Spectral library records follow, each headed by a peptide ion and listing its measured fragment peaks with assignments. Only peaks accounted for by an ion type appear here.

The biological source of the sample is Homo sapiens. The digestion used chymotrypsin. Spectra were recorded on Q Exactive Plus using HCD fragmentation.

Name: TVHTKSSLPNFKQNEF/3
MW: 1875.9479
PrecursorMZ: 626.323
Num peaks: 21
101.071 148 Q immonium
102.055 194 E immonium
110.071 812 H immonium
120.081 999 F immonium
166.086 727 y1
173.128 890 a2
201.123 349 b2
277.118 168 y2-H2O
338.181 257 b3
503.734 143 y8-NH3²⁺
512.244 398 y8²⁺
620.322 188 parent-H2O³⁺
636.349 148 b6-H2O
654.353 141 b6
665.328 153 y5
761.378 149 y13-H2O²⁺
812.390 155 y6
854.460 171 b8
926.437 168 y7
1006.452 149 y8-NH3
1023.484 307 y8
How sure: confident